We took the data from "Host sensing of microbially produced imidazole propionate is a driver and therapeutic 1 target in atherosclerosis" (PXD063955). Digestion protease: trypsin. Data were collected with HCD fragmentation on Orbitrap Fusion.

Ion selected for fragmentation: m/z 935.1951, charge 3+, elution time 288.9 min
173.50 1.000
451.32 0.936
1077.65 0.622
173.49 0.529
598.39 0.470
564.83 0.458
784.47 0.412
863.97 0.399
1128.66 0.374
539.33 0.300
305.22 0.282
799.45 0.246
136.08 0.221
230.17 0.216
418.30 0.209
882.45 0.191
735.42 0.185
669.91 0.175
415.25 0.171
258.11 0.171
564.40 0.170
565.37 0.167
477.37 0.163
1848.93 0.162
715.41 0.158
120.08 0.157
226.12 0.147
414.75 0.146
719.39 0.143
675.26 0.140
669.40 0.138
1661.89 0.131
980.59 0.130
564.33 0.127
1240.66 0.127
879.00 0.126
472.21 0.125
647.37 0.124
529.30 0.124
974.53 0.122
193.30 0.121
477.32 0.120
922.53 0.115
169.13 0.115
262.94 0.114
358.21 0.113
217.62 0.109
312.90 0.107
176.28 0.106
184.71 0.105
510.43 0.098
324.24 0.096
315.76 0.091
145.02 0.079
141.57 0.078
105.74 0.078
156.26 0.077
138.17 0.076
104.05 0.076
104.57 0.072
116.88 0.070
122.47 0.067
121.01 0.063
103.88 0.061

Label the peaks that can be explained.
- y1, 451.32
- y2, 598.39
- y3, 784.47
- y5, 980.59
- y6, 1077.65
- y6 2+, 539.33
- b4, 1128.66
- b4 2+, 564.83
- b6 2+, 669.91
- b7 2+, 735.42
- b8 2+, 799.45
- b9 2+, 863.97
- M immonium, 104.05
- F immonium, 120.08
- whole tag, 305.22

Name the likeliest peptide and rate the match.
{"[+304.2071]-EFK[+304.2071]DPLMQEPPVWFK[+304.2071]": 0.99}

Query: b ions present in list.
b4, b6, b7, b8 and b9.